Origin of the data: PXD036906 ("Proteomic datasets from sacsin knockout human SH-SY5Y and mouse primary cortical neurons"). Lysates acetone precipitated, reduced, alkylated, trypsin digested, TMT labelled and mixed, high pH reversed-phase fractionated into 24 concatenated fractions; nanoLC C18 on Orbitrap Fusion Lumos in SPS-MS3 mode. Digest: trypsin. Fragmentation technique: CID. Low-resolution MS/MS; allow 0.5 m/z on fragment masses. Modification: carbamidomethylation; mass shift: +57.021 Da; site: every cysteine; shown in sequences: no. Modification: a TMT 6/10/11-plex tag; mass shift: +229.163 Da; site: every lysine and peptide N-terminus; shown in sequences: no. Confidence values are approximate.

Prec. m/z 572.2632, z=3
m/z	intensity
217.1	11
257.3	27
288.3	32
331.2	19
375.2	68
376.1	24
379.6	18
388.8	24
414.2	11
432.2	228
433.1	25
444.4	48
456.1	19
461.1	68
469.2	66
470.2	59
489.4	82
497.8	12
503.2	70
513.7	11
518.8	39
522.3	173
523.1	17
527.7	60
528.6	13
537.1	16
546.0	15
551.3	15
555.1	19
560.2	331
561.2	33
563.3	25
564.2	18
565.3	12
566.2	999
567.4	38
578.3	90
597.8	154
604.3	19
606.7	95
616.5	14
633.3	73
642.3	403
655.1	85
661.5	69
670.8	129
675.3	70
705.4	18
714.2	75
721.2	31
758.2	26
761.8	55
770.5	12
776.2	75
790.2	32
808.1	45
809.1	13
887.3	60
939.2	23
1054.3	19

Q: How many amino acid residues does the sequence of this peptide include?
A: Residue count: 15.

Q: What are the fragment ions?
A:
y2	288.3
y3	375.2
y5	503.2
y6	560.2
y8	776.2
y8^2+	388.8
b5	721.2
b7	939.2
b8^2+	527.7
b10^2+	606.7
b12^2+	670.8
b13^2+	714.2
b6-18	790.2
b7-18^2+	461.1
b8-18^2+	518.8
b10-18^2+	597.8
b14-18^2+	761.8
y4 or b2	432.2
b9^2+ or a4	578.3
y13^2+ or b11^2+	642.3
precursor-18^3+	566.2
y3 13C	376.1
y6 13C	561.2

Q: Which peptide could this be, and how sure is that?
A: SDSSDSMDTGAGSIR, very high, 99%

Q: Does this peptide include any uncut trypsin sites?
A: No.

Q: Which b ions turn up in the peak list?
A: b5, b7, b8, b10, b12 and b13.

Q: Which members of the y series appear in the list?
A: y2, y3, y5, y6 and y8.

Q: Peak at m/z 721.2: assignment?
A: Ion: b5. m/z: 721.2. Corresponds to the first 5 residues (SDSSD), charge 1+.